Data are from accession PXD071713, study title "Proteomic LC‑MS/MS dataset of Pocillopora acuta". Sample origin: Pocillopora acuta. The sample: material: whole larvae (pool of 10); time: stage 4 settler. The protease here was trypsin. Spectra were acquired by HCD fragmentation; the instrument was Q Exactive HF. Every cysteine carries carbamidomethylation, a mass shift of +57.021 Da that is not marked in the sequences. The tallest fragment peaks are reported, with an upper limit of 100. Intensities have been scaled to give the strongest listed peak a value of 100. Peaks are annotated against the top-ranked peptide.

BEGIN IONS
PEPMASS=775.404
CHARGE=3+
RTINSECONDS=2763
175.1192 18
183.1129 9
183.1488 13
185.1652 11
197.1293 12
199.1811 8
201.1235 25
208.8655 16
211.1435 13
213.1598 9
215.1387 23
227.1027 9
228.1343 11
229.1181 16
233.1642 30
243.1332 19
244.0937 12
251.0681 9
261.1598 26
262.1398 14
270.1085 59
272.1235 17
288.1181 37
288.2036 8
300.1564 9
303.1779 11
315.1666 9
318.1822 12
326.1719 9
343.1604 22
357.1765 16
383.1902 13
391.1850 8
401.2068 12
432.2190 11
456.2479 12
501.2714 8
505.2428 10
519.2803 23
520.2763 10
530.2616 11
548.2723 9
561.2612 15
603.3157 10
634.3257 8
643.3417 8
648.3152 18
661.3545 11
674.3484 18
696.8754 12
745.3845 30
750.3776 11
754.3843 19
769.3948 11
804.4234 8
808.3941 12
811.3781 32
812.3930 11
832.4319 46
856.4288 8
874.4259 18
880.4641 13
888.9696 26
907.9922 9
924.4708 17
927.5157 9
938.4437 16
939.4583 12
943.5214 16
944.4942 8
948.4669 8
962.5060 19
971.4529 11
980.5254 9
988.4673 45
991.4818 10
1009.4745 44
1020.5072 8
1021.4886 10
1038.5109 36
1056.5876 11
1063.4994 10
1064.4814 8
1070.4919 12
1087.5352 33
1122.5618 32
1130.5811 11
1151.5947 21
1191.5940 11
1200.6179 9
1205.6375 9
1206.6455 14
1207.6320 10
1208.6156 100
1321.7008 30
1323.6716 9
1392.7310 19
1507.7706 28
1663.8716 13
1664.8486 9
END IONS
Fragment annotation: 262.1398 is y2, 391.1850 is y3, 519.2803 is y4, 648.3152 is y5, 811.3781 is y6, 924.4708 is y7, 1038.5109 is y8, 1151.5947 is y9, 1208.6156 is y10, 1321.7008 is y11, 1392.7310 is y12, 696.8754 is y12^2, 1507.7706 is y13, 754.3843 is y13^2, 1663.8716 is y15, 832.4319 is y15^2, 888.9696 is y16^2, 962.5060 is y17^2, 288.1181 is b3, 401.2068 is b4, 548.2723 is b5, 661.3545 is b6, 501.2714 is y4-18, 1020.5072 is y8-18, 1021.4886 is y8-17, 1191.5940 is y10-17, 745.3845 is y13-18^2, 880.4641 is y16-17^2, 270.1085 is b3-18, 383.1902 is b4-18, 530.2616 is b5-18, 643.3417 is b6-18, 520.2763 is a5, 769.3948 is precursor-18^3, 215.1387 is internal EL-28, 228.1343 is internal LN, 233.1642 is internal LF-28, 243.1332 is internal EL, 261.1598 is internal LF, 272.1235 is internal GVD, 300.1564 is internal DAL, 318.1822 is internal FLG, 343.1604 is internal GVDA, 357.1765 is internal DALG
Match: GTELFLGVDALGLNIYEKEDK
ID confidence: almost certain, 99%
PTMs: none | Cleavages seen: 16 of 20 | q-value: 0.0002 | Source protein: FERM domain-containing protein (PMEA_00008696, A0AAU9WPV4) | Position in protein: 211-231 | Precursor neutral mass: 2323.190 Da